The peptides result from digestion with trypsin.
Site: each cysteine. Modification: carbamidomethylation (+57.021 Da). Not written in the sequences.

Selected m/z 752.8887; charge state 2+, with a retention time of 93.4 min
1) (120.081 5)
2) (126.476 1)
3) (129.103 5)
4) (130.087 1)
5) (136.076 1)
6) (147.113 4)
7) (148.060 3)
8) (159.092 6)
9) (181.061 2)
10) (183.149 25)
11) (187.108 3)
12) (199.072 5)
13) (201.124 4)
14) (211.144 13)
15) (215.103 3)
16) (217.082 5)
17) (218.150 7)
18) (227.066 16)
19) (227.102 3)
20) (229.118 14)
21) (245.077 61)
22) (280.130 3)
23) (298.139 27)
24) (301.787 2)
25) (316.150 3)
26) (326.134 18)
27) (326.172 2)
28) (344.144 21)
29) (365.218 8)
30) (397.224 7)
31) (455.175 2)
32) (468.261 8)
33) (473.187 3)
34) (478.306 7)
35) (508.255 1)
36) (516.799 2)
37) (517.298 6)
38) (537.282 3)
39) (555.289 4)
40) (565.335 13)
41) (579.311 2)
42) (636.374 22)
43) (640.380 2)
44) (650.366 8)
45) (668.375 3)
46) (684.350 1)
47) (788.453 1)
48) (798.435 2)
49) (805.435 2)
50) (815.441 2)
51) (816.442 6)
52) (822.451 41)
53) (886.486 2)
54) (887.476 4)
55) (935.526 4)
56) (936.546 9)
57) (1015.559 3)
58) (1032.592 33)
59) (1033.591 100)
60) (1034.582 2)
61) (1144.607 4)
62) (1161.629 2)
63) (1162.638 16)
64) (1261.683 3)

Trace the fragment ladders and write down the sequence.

The precursor m/z of 752.8887 at charge 2+ translates to a neutral mass of 1503.763 Da.

Reading from the C-terminal end, the y series starts at water plus a proton (19.018):
y1 147.113: +128.095 = K
y2 218.150: +71.037 = A
y3 365.218: +147.068 = F
y4 478.306: +113.088 = L/I
y5 565.335: +87.029 = S
y6 636.374: +71.039 = A
y7 822.451: +186.077 = W
y8 935.526: +113.075 = L/I
y9 1032.592: +97.066 = P
y10 1161.629: +129.037 = E
How far from the last y ion to MH+? 343.14 = a gap that this step does not resolve

b series (read from the N-terminus; start 1.007, a proton):
b2 245.077: +244.070 = a gap (could be D + E, or M(+15.99) + P, in either order)
b3 344.144: +99.067 = V
b4 473.187: +129.043 = E

Partial sequence: {244.070}VEPLWASLFAK. Each L may be isoleucine.

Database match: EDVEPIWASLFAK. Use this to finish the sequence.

244.070 Da is ED, whose residues add up to 244.070.
The peptide's calculated mass is 1503.761 Da.

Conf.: secure
Assignments:
b2 245.08
y7 822.45
y9 1032.59
internal-PI-28 183.15
y6 636.37
b3 344.14
b3-18 326.13
b2-18 227.07
internal-VE 229.12
y5 565.34
internal-PI 211.14
internal-PIWA 468.26
y3 365.22
y4 478.31
internal-PIW 397.22
y2 218.15
imm W 159.09
a2 217.08
imm F 120.08
y1-18 129.10
internal-PIWAS 555.29
y8 935.53
y10-17 1144.61
y1 147.11
y2-17 201.12
internal-DV 215.10
b4 473.19
internal-DV-28 187.11
internal-EP 227.10
internal-PIWASL 668.38
y9-17 1015.56
a3 316.15
internal-VEP 326.17
y10 1161.63
y9^2 516.80
b4-18 455.18
y1-17 130.09